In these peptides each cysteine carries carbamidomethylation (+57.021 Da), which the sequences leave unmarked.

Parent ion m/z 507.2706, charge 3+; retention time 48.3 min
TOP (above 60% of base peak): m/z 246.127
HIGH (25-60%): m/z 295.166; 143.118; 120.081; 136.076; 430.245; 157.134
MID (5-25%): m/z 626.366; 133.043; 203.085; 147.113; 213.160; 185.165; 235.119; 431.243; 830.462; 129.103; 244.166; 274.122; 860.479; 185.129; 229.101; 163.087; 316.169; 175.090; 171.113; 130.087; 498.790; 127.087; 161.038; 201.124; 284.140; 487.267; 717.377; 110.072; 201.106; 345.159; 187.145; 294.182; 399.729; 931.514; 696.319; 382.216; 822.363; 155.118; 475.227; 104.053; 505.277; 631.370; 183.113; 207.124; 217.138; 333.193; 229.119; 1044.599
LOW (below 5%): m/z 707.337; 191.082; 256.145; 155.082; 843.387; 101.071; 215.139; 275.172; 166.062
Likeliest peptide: CIAMIAPHPVPWK, confident
Calculated monoisotopic mass: 1518.7839 Da
Cleavages seen: 10 of 12
Source protein: Uncharacterized protein LOC116290172 (LOC116290172, A0A6P8H9A9)
Position in protein: 358-370
Observed mass: 1518.790 Da
Peak identities: 104.05 is immonium M; 110.07 is immonium H; 129.10 is y1-H2O; 130.09 is y1-NH3; 133.04 is a1; 147.11 is y1; 246.13 is a2; 274.12 is b2; 294.18 is internal-PVP; 316.17 is y2-NH3; 333.19 is y2; 345.16 is b3; 382.22 is y6^2; 430.25 is y3; 431.24 is internal-PHPV; 626.37 is y5; 860.48 is y7; 931.51 is y8; 1044.60 is y9

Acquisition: Species sampled: Actinia fragacea. Recorded for this sample: extract: SDT buffer protein extract, trypsin digest. Digest: trypsin. The instrument in this experiment was Q Exactive HF; ions were fragmented by HCD.